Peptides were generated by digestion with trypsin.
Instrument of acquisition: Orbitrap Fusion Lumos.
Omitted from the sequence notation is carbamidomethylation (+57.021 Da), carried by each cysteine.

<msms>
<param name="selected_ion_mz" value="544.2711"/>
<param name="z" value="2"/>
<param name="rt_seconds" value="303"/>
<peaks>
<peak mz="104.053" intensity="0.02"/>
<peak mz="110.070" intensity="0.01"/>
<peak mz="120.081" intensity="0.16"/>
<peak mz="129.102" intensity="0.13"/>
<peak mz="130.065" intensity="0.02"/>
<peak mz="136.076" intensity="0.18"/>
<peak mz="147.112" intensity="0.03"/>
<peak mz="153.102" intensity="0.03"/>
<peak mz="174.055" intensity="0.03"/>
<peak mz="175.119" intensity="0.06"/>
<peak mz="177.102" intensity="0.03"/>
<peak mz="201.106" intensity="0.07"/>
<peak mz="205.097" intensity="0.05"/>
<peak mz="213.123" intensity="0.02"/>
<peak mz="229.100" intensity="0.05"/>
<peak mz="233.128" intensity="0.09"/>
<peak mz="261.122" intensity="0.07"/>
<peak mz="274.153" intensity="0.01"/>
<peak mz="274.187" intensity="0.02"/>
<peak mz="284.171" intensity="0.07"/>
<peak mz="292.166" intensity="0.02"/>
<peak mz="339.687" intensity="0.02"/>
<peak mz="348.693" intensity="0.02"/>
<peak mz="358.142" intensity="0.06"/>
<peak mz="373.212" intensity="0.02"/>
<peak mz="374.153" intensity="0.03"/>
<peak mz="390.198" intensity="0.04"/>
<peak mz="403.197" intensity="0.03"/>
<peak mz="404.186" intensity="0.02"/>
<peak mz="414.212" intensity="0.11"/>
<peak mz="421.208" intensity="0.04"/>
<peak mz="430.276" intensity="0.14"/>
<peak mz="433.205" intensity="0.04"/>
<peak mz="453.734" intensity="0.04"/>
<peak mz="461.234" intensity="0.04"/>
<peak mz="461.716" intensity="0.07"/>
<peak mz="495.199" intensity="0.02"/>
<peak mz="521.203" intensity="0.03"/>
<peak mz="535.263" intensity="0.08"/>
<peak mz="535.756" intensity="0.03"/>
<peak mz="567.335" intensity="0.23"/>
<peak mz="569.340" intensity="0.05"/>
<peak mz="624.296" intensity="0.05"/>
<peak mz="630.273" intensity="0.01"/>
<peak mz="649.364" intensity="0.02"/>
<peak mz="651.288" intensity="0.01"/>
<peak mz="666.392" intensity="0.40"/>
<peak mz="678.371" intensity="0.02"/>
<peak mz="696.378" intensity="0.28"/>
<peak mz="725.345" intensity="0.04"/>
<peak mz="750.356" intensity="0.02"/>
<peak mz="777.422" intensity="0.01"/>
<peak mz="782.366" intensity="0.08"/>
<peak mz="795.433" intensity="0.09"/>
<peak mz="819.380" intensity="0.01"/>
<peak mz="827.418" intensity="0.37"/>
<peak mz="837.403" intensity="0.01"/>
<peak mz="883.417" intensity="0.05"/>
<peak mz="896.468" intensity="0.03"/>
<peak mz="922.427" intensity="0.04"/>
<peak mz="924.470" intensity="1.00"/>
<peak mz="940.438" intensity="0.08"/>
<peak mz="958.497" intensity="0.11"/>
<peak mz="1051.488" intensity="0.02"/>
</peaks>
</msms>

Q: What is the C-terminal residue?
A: R (arginine).

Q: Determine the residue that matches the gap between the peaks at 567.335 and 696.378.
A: A difference of 129.043 is observed; it matches glutamate (E), residue mass 129.043.

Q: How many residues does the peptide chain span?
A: The peptide has 9 residues.

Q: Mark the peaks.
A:
  175.119 y1 +R
  274.187 y2 +V
  430.276 y4 +GV
  567.335 y5 +H
  284.171 y5(2+)
  696.378 y6 +E
  348.693 y6(2+)
  827.418 y7 +M
  414.212 y7(2+)
  924.470 y8 +P
  261.122 b2 +YP
  521.203 b4 +ME
  358.142 b6(2+) +HG
  678.371 y6-H2O
  339.687 y6-H2O(2+)
  453.734 y8-H2O(2+)
  374.153 b3-H2O
  233.128 a2
  535.263 p-H2O(2+)
  535.756 p-NH3(2+)
  201.106 int(PM-CO)
  229.100 int(PM)
  495.199 int(PMEH)
  651.288 int(PMEHGV)
  104.053 Imm-M
  110.070 Imm-H
  136.076 Imm-Y

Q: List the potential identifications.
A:
#1 YPMEHGVVR: 99%

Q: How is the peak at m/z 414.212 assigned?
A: mz=414.212; ion=y7(2+); description=the last 7 residues (MEHGVVR), charge 2+

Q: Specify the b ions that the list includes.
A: b2, b4 and b6.

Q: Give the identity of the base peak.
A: mz=924.470; ion=y8; description=the last 8 residues (PMEHGVVR), charge 1+

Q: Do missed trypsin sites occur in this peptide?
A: None were missed.